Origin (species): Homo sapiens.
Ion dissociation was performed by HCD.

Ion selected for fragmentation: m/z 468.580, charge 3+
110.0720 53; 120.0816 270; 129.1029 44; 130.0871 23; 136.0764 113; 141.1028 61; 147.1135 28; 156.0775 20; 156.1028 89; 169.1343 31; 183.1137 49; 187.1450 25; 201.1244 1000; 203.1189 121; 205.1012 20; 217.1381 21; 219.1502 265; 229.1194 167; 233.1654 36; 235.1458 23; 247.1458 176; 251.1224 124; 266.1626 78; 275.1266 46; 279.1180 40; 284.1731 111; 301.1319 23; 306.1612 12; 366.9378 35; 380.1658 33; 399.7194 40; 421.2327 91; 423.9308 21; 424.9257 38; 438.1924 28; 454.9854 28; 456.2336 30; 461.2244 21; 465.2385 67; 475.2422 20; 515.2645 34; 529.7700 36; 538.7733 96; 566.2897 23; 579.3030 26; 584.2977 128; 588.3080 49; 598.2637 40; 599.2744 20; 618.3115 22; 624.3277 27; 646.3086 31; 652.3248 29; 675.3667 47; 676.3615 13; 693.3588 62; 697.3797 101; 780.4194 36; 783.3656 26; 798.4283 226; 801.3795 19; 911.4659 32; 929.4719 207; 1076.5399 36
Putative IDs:
#1 DIVFMTIYHHK (confidence 99%)
Modifications: none
Matched intensity: 79%
Bonds covered: 9 of 10
Protein match: Isopentenyl-diphosphate delta-isomerase 2 (IDI2, Q9BXS1)
Residues: 127-137
Measured neutral mass: 1402.718 Da
Peak identities: 147.1135 is y1, 284.1731 is y2, 421.2327 is y3, 584.2977 is y4, 697.3797 is y5, 798.4283 is y6, 399.7194 is y6++, 929.4719 is y7, 465.2385 is y7++, 1076.5399 is y8, 538.7733 is y8++, 588.3080 is y9++, 229.1194 is b2, 129.1029 is y1-H2O, 130.0871 is y1-NH3, 266.1626 is y2-H2O, 566.2897 is y4-H2O, 780.4194 is y6-H2O, 911.4659 is y7-H2O, 456.2336 is y7-H2O++, 529.7700 is y8-H2O++, 579.3030 is y9-H2O++, 201.1244 is a2, 219.1502 is internal-VF-CO, 247.1458 is internal-VF, 251.1224 is internal-FM-CO, 275.1266 is internal-HH, 279.1180 is internal-FM, 301.1319 is internal-YH, 380.1658 is internal-FMT, 438.1924 is internal-YHH, 515.2645 is internal-TIYH, 110.0720 is H immonium, 120.0816 is F immonium, 136.0764 is Y immonium